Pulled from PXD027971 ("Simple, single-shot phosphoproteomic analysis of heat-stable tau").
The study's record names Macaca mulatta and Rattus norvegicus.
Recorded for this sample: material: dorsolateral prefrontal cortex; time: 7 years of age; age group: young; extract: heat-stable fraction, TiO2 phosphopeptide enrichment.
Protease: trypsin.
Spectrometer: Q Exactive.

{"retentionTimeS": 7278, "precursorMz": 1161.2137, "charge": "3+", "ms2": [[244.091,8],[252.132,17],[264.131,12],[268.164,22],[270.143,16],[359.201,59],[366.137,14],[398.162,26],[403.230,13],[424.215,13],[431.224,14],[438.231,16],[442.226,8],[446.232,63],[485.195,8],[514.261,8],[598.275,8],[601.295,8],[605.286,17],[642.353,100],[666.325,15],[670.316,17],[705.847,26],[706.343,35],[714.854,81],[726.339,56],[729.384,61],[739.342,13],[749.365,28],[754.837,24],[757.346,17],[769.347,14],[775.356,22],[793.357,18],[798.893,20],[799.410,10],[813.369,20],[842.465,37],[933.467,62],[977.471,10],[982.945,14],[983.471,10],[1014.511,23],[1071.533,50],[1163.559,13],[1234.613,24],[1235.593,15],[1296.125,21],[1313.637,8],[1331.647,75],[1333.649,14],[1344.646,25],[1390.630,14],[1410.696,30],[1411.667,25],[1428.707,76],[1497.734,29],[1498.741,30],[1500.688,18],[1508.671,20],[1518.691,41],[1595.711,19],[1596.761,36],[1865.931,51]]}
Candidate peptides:
  SSPGLYTSPGQDSLQPTAVS[Phospho]PPYGGDISPVSPSR	firm, 99%
Formula: C148H230N39O56P
Intensity explained: 77%
Bond coverage: 17 of 33
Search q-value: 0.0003
Observed mass: 3480.619 Da
Assigned peaks:
* 359.201 = y3+ +PSR
* 446.232 = y4+ +S
* 642.353 = y6+ +PV
* 729.384 = y7+ +S
* 842.465 = y8+ +I
* 1014.511 = y10+ +GD
* 1071.533 = y11+ +G
* 1234.613 = y12+ +Y
* 1331.647 = y13+ +P
* 666.325 = y13++
* 1428.707 = y14+ +P
* 714.854 = y14++
* 1595.711 = y15+ +S[Phospho]
* 442.226 = b5+
* 605.286 = b6+ +Y
* 706.343 = b7+ +T
* 793.357 = b8+ +S
* 1390.630 = b14+
* 1518.691 = b15+ +Q
* 1313.637 = y13-H2O+
* 1410.696 = y14-H2O+
* 1411.667 = y14-NH3+
* 705.847 = y14-H2O++
* 1497.734 = y15-H3PO4+
* 749.365 = y15-H3PO4++
* 798.893 = y16-H3PO4++
* 1865.931 = y19-H3PO4+
* 933.467 = y19-H3PO4++
* 1296.125 = y26-H3PO4++
* 424.215 = b5-H2O+
* 775.356 = b8-H2O+
* 1500.688 = b15-H2O+
* 244.091 = internal QD
* 252.132 = internal PTA-H2O
* 268.164 = internal PGL
* 270.143 = internal PTA
* 398.162 = internal PGQD
* 431.224 = internal PGLY
* 485.195 = internal PGQDS
* 598.275 = internal PGQDSL
* 1498.741 = y15-H3PO4+ iso1